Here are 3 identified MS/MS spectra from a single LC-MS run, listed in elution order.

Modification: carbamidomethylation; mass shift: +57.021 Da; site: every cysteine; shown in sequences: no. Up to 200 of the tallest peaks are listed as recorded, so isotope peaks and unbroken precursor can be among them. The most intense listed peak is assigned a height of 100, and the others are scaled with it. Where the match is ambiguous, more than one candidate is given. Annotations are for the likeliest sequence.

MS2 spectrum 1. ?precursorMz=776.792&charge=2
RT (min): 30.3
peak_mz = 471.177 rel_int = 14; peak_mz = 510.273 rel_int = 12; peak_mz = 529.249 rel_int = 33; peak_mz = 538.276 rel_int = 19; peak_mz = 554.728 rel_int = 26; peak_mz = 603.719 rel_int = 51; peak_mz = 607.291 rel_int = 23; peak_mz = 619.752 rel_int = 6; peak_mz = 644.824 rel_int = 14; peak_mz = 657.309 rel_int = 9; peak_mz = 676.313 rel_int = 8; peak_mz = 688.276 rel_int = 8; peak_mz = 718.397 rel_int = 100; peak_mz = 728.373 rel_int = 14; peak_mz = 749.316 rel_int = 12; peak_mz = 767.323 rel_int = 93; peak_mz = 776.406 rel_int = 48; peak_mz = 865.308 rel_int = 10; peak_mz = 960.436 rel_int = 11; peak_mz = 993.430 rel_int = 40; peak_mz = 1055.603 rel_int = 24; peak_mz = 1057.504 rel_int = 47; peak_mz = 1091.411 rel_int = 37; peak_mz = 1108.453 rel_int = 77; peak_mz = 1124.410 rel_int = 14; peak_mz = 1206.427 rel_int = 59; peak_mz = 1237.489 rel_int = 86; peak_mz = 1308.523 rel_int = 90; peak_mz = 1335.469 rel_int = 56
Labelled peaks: 688.276: y6; 538.276: b4; 865.308: b6 +S(+79.97)C; 1091.411: b8 +PE; 1206.427: b9 +D; 603.719: b9^2; 1335.469: b10 +E; 607.291: b5-H3PO4; 767.323: b6-H3PO4; 993.430: b8-H3PO4; 1108.453: b9-H3PO4; 554.728: b9-H3PO4^2; 1237.489: b10-H3PO4; 1308.523: b11-H3PO4
Plausible peptides:
  LTWHS(+79.97)CPEDEAQ [95%]
Formula: C62H90N17O26PS
Calculated monoisotopic mass: 1551.5701 Da
Residues the ladder does not order: L1-H4, S5-C6, P7-E8, A11-Q12

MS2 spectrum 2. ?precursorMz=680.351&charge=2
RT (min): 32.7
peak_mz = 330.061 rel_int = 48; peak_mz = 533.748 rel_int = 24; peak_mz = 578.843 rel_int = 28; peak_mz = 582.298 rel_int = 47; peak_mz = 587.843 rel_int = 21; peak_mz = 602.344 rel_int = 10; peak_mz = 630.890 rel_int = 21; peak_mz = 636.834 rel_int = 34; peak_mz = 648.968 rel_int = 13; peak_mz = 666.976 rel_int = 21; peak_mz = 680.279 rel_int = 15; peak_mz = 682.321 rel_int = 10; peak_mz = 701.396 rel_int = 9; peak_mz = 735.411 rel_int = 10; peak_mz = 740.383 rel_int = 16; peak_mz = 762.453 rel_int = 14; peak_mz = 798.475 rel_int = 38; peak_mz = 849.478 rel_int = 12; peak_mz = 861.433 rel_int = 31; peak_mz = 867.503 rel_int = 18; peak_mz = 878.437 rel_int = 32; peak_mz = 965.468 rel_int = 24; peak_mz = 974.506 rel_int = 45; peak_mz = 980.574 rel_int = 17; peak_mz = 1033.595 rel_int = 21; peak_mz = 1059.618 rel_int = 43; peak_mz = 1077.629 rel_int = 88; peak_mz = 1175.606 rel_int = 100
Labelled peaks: 602.344: y6; 798.475: y8 +PV; 965.468: y9 +S(+79.97); 1175.606: y11 +PL; 636.834: y12^2 +P; 867.503: y9-H3PO4; 980.574: y10-H3PO4; 1077.629: y11-H3PO4; 587.843: y12-H3PO4^2
Plausible peptides:
  SPPLS(+79.97)PVGTTPVK [85%]
  SPPLSPVGTT(+79.97)PVK [10%]
Formula: C58H99N14O21P
Calculated monoisotopic mass: 1358.6847 Da
Residues the ladder does not order: P3-L4, P6-V7, G8-K13

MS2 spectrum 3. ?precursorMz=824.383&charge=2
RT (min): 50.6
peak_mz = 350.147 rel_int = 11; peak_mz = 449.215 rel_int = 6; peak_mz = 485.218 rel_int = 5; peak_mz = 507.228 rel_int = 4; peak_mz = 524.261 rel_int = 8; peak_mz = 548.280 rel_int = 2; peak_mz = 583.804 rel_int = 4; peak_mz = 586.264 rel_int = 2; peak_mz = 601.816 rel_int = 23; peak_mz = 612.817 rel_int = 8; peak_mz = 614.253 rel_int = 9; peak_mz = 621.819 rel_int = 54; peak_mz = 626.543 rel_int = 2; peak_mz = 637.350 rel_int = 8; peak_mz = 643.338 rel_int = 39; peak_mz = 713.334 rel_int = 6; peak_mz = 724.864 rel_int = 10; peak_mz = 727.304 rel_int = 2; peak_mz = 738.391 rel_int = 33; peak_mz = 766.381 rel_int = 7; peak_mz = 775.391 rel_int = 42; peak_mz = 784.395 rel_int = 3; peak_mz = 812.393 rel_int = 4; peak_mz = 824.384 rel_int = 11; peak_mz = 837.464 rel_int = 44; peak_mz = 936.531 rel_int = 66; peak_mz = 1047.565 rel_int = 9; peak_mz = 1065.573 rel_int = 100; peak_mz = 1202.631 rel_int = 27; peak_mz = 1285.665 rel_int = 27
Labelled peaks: 524.261: y3 +WYR; 637.350: y4 +L; 738.391: y5 +T; 837.464: y6 +V; 936.531: y7 +V; 1065.573: y8 +E; 1202.631: y9 +H; 601.816: y9^2; 1047.565: y8-H2O; 1285.665: y10-H3PO4; 643.338: y10-H3PO4^2; 724.864: y11-H3PO4^2; 485.218: b4-H3PO4; 614.253: b5-H3PO4; 812.393: b7-H3PO4; 775.391: precursor-H3PO4^2; 824.384: precursor^2; 350.147: internal-WY
Plausible peptides:
  TYT(+79.97)HEVVTLWYR [98%]
Formula: C74H107N18O23P
Calculated monoisotopic mass: 1646.7494 Da
Residues the ladder does not order: T1-T3, W10-R12

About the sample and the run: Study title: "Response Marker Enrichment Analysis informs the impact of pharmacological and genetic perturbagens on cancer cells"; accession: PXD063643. The sample was obtained from Homo sapiens. The protease used was trypsin. MS/MS acquired on Q Exactive.